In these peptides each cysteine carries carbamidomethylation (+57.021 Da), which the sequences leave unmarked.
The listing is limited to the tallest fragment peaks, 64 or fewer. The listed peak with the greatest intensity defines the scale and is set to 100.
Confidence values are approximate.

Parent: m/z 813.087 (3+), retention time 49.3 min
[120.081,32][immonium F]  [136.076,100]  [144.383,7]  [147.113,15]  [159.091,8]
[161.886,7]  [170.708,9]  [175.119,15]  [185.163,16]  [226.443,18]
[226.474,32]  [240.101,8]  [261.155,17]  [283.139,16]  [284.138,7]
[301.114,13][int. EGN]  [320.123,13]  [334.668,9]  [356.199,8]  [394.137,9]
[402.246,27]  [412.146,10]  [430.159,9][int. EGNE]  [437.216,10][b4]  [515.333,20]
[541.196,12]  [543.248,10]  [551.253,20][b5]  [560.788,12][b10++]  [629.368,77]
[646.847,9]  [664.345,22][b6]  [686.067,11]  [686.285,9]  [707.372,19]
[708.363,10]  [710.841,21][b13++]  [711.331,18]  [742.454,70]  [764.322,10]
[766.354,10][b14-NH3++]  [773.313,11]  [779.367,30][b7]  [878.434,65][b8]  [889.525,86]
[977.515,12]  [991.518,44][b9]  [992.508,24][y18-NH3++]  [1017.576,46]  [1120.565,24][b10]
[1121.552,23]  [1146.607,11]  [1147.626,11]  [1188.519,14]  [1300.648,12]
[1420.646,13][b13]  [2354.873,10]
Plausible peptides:
#1 LGEHNIDVLEGNEQFINAAKII, probability 80%

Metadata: Taxon: Homo sapiens. Experimental condition: material: breast cancer cells; treatment: IgG control immunoprecipitation. Digested with trypsin. The instrument was Q Exactive HF, and the fragmentation method was HCD.